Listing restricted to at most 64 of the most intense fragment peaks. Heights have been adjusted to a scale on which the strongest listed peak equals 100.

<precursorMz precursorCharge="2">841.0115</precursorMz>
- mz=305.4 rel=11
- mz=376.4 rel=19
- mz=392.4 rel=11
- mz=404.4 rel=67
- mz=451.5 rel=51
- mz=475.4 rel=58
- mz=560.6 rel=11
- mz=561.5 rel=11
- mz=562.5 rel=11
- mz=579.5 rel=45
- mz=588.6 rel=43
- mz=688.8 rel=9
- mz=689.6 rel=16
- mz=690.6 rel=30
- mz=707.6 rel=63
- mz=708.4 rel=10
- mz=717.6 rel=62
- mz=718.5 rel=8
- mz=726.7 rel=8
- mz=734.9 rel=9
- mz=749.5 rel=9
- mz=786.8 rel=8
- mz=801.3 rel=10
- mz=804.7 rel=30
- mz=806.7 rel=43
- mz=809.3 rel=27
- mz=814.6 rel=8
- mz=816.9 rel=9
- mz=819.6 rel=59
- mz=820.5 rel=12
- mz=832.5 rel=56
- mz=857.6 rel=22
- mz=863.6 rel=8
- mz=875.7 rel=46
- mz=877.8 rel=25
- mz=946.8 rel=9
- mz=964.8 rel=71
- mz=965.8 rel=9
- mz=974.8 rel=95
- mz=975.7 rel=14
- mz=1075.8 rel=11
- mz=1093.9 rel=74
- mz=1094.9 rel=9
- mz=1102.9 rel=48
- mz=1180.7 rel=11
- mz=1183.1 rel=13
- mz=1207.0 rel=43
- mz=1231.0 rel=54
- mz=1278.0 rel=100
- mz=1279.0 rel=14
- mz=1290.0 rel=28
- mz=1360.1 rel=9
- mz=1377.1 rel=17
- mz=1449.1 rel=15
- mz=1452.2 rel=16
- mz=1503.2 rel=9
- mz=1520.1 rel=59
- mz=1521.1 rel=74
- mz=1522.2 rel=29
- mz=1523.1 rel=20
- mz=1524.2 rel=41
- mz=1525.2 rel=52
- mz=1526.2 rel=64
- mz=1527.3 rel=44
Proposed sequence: (tmtpro)-VAIESAVQQK(tmtpro) (prob. 0.99)
Calculated mass: 1680.0067 Da
Mass error: +1.0 ppm
Share of listed intensity explained: 65%
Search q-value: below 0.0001
Source protein: AT-rich interactive domain-containing protein 2 (ARID2, Q68CP9)
Residues: 1568-1577
Ion assignments:
  376.4 a1
  404.4 b1
  451.5 y1
  475.4 b2
  560.6 a3
  561.5 y2-H2O
  562.5 y2-NH3
  579.5 y2
  588.6 b3
  689.6 y3-H2O or a4
  690.6 y3-NH3
  707.6 y3
  708.4 y3 isotope
  717.6 b4
  718.5 b4 isotope
  786.8 b5-H2O
  804.7 b5
  806.7 y4
  832.5 precursor-H2O++
  857.6 b6-H2O
  875.7 b6
  877.8 y5
  946.8 y6-H2O or a7
  964.8 y6
  965.8 y6 isotope
  974.8 b7
  975.7 b7 isotope
  1075.8 y7-H2O
  1093.9 y7
  1094.9 y7 isotope
  1102.9 b8
  1207.0 y8
  1231.0 b9
  1278.0 y9
  1279.0 y9 isotope

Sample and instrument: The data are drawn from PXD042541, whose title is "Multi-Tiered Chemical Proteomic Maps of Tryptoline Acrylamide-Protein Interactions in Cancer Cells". This sample is of Homo sapiens origin. Experimental condition: strain: Ramos; material: cells. Digestion protease: trypsin. The fragments were produced by CID. The fragment scans are low resolution (about ±0.5 m/z).